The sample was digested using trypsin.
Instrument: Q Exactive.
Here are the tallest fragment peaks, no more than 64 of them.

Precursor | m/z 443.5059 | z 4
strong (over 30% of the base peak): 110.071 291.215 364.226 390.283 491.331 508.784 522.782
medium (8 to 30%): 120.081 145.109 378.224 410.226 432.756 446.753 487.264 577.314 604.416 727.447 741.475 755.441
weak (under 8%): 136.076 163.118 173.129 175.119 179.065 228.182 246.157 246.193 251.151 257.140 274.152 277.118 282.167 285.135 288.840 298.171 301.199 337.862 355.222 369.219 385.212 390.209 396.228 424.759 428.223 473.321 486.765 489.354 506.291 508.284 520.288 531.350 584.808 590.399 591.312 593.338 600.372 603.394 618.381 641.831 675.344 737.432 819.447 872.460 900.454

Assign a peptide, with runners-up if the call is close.
- (+144.10)-EESGK(+144.10)PGAHVTVK(+144.10) - high, 98%

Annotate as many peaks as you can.
y(1) at 291.215, y(2) at 390.283, y(3) at 491.331, y(4) at 590.399, b(1) at 274.152, b(5) at 819.447, b(5)^2 at 410.226, b(7)^2 at 487.264, b(8)^2 at 522.782, b(9)^2 at 591.312, y(3)-H2O at 473.321, a(1) at 246.157, H immonium at 110.071, whole tag at 145.109
Probably co-isolated: (+144.10)-K(+144.10)NSHHFENVVK(+144.10) (4+, m/z 443.50): y(3) at 489.354, b(2) at 531.350, y(4) at 603.394, b(3) at 618.381, b(4) at 755.441